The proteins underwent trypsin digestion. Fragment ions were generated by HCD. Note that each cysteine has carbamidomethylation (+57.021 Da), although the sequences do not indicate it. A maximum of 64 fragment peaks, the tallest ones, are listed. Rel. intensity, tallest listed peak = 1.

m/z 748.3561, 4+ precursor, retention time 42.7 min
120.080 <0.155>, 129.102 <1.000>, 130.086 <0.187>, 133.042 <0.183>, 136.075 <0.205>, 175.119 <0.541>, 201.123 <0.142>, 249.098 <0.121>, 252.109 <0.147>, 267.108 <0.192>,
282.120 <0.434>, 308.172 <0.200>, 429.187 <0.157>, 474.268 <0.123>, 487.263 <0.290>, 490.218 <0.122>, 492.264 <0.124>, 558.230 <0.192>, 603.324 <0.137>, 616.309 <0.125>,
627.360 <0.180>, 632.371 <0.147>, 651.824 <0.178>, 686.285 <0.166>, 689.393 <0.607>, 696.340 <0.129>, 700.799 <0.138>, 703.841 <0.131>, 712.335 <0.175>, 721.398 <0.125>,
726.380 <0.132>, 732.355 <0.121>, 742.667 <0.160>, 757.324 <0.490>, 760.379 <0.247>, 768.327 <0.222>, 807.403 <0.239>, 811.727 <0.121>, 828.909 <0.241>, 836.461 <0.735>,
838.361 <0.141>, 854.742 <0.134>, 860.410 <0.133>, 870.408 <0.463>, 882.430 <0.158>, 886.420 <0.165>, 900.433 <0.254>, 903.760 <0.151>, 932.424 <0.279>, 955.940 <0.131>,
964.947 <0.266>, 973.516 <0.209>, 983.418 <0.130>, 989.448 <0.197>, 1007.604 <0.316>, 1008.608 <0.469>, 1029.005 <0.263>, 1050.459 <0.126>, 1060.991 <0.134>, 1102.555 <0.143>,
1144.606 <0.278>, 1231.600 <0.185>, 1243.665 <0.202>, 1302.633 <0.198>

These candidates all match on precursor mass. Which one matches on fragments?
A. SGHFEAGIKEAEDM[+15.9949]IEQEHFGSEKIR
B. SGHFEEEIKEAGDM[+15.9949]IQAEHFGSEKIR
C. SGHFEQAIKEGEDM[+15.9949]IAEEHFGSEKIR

Option C. For the b and y ions, the match counts are 15 for A, 13 for B and 22 for C.

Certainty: 0.99
Explained peaks:
120.080,imm(F)
175.119,y1
249.098,internal EH-H2O
267.108,internal EH
282.120,b3
429.187,b4
487.263,y8++
558.230,b5
616.309,y10++
632.371,y5
651.824,y11++
686.285,b6
689.393,y6
712.335,y24++++
732.355,p-CH4SO++++
757.324,b7
811.727,y21+++
836.461,y7
854.742,y22+++
870.408,b8
900.433,y16-CH4SO++
903.760,y23+++
932.424,y16++
973.516,y8
1029.005,y18-CH4SO++
1060.991,y18++
1102.555,y9
1231.600,y10
1302.633,y11